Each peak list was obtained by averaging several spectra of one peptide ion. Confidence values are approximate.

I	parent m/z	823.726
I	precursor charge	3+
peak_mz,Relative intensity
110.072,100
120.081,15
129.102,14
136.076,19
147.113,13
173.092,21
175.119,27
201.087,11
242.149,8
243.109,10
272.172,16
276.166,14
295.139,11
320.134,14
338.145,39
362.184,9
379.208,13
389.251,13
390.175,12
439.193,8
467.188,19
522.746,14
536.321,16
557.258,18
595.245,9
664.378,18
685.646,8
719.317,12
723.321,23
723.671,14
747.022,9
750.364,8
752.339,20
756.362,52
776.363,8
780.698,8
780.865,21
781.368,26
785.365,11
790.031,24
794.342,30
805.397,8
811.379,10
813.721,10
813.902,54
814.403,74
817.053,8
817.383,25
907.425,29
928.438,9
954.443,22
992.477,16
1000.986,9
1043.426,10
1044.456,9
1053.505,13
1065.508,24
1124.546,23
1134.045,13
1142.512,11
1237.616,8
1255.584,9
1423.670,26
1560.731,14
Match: AEHEQQAIHCVLVDECQFLTR (98%)
Monoisotopic mass: 2468.1577 Da
Annotated peaks: imm H 110.072; imm F 120.081; a2 173.092; y1 175.119; b2 201.087; y2 276.166; b3-H2O 320.134; b3 338.145; y3 389.251; a4 439.193; b4 467.188; b9++ 522.746; y4 536.321; b5 595.245; y5 664.378; y6-NH3 750.364; b7 794.342; b8 907.425

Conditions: Source species: Escherichia coli. MS2 fragmentation method: HCD.